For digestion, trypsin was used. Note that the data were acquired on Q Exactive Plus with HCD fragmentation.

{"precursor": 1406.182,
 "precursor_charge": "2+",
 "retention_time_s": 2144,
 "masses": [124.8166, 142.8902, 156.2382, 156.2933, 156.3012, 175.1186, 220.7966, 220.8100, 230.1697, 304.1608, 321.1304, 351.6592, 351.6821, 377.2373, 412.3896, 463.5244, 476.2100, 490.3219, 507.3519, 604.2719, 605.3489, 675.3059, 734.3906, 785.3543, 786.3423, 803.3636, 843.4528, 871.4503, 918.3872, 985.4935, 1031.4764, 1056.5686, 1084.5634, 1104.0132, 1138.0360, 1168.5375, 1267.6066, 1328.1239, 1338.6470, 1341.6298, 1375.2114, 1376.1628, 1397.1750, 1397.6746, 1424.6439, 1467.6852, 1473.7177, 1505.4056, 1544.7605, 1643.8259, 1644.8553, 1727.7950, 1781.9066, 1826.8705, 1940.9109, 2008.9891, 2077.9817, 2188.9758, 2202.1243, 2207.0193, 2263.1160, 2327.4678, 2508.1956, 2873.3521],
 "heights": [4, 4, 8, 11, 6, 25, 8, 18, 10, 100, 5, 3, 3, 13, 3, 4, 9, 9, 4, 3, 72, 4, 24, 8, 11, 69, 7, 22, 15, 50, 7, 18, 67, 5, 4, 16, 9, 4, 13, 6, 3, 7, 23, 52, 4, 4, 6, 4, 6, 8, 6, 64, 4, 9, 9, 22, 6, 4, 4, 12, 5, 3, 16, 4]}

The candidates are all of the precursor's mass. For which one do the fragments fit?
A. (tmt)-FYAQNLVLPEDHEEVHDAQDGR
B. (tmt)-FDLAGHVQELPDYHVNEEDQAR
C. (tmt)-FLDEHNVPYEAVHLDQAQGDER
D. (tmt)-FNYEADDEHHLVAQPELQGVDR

C, namely (tmt)-FLDEHNVPYEAVHLDQAQGDER. Matched b and y ions: 2 for A, 5 for B, 30 for C and 2 for D.

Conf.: very strong, 99%
What each peak is:
m/z 304.1608: y2
m/z 605.3489: b3
m/z 803.3636: y7
m/z 1084.5634: b7
m/z 1727.7950: y15
m/z 1397.6746: p-NH3²⁺
m/z 985.4935: b6
m/z 175.1186: y1
m/z 734.3906: b4
m/z 1397.1750: p-H2O²⁺
m/z 871.4503: b5
m/z 2008.9891: b15
m/z 1056.5686: a7
m/z 2508.1956: b20
m/z 1168.5375: y10
m/z 918.3872: y8
m/z 377.2373: b1
m/z 1338.6470: y12
m/z 2207.0193: y19
m/z 786.3423: y7-NH3
m/z 230.1697: whole tag
m/z 1940.9109: y17
m/z 1826.8705: y16
m/z 1267.6066: y11
m/z 476.2100: y4
m/z 490.3219: b2
m/z 1643.8259: b12
m/z 785.3543: y7-H2O
m/z 1031.4764: y9
m/z 843.4528: a5
m/z 1544.7605: b11
m/z 2077.9817: y18
m/z 1473.7177: b10
m/z 1104.0132: y19²⁺
m/z 675.3059: y6
m/z 2188.9758: y19-H2O
m/z 1467.6852: y13
m/z 604.2719: y5